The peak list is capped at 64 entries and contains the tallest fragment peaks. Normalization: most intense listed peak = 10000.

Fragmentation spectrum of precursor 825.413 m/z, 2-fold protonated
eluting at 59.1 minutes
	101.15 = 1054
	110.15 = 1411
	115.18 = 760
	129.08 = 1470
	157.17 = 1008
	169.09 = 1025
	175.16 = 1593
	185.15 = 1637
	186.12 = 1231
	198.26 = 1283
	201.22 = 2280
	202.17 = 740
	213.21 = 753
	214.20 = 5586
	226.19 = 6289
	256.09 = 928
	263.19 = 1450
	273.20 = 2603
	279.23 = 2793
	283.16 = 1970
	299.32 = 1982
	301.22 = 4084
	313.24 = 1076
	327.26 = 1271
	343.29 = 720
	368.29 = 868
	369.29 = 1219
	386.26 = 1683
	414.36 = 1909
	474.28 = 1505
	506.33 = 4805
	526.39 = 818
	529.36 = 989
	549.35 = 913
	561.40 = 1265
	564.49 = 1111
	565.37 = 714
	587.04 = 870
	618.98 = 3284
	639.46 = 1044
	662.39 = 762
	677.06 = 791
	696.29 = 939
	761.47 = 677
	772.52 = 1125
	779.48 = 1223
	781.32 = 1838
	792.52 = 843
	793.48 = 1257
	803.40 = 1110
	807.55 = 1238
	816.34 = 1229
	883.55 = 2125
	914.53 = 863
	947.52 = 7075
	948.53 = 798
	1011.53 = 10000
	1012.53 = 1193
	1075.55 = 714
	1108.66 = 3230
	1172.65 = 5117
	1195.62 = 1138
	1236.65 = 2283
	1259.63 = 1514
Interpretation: GGVISPQPAFM[+15.9949]QM[+15.9949]VR, secure, 99%
Modified residues: oxidation on M11 and oxidation on M13; Molecular formula: C71H116N20O21S2; Share of listed intensity explained: 38%; Backbone bonds with an ion: 10 of 14; Residues whose order the peaks leave open: P6-Q7, Q12-V14
Interpreted peaks: 115.18 is b2; 157.17 is y1-H2O; 175.16 is y1; 214.20 is b3; 299.32 is a4; 327.26 is b4; 386.26 is a5; 414.36 is b5; 506.33 is y8 2+; 549.35 is y4; 618.98 is y10 2+; 639.46 is b7; 662.39 is y11 2+; 696.29 is y5; 779.48 is a9; 807.55 is b9; 816.34 is parent-H2O 2+; 914.53 is y7; 1011.53 is y8; 1012.53 is y8 isotope; 1236.65 is y10

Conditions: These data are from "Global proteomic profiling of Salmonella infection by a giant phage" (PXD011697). Species: Salmonella phage SPN3US. Sample details: material: cells; medium: M9CA medium with glucose. Protease used: trypsin. Instrument: Orbitrap Fusion Lumos. MS2 resolution: low (0.5 m/z tolerance).